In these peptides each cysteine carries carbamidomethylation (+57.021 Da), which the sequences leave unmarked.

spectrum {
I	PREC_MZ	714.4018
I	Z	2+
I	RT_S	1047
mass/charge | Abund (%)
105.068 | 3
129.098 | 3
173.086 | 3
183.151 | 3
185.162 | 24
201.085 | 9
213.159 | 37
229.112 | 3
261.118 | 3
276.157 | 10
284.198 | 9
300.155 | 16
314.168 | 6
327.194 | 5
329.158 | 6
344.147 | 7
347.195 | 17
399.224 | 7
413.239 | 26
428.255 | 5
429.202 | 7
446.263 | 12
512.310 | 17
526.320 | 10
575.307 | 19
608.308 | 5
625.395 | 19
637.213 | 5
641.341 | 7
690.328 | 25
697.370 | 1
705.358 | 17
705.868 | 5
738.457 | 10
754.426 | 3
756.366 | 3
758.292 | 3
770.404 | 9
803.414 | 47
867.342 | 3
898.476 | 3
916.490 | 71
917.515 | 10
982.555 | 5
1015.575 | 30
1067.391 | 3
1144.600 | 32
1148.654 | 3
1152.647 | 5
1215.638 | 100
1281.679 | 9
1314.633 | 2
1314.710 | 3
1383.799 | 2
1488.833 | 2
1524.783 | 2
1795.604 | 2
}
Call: LVAEVLLDEVAEK 0.99
Mods: none
Mass error: -2.0 ppm
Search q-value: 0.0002
Neutral mass: 1426.789 Da
Order not shown by the fragments: none
Peak annotations:
- y11, 1215.638
- y8, 916.490
- y7, 803.414
- b2, 213.159
- y10, 1144.600
- y9, 1015.575
- b4, 413.239
- y6, 690.328
- a2, 185.162
- y5, 575.307
- b6, 625.395
- b5, 512.310
- y3, 347.195
- VAE internal, 300.155
- y4, 446.263
- y2, 276.157
- AE internal, 201.085
- b3, 284.198
- b12, 1281.679
- DEV internal, 344.147
- VAEV internal, 399.224
- b9, 982.555
- y4-H2O, 428.255
- b11, 1152.647
- y12, 1314.710
- y8-H2O, 898.476

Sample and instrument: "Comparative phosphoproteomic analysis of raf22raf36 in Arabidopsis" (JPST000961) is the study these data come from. Sample from Arabidopsis thaliana. The enzyme used for digestion was trypsin. The data come from TripleTOF 5600.